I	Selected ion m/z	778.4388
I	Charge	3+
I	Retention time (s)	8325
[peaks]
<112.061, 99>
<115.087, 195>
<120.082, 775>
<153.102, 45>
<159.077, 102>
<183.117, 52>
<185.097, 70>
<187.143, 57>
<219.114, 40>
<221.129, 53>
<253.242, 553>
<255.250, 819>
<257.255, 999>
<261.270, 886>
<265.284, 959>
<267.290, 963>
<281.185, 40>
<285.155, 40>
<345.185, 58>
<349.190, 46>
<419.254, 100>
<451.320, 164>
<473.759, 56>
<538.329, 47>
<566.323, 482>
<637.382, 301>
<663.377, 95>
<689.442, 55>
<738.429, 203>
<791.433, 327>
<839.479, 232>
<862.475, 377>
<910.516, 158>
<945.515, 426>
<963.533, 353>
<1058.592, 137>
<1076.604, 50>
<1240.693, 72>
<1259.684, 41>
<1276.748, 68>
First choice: (tmtpro)-NFPQATLVTFATTGEK(tmtpro)
Posterior probability: 0.99
Monoisotopic mass: 2332.2924 Da
Intensity explained: 38%
Bond coverage: 11 of 15
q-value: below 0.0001
Fragment annotation: 120.082 (imm. F), 159.077 (internal TG), 219.114 (internal FA), 419.254 (b1), 451.320 (y1), 538.329 (a2), 566.323 (b2), 637.382 (y3), 663.377 (b3), 738.429 (y4), 791.433 (b4), 839.479 (y5), 862.475 (b5), 910.516 (y6), 945.515 (b6-18), 1058.592 (b7-18), 1076.604 (b7), 1259.684 (b9-17)

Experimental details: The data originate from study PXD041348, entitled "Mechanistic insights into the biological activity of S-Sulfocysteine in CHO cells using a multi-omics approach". The biological material was derived from Cricetulus griseus. Sample details: run type: fraction series; strain: CHO-K1 GS; material: cells; extract: tryptic peptides, high pH reversed-phase fraction; fraction: fraction 4. Protease for the digest: trypsin. The mass spectrometer was timsTOF Pro.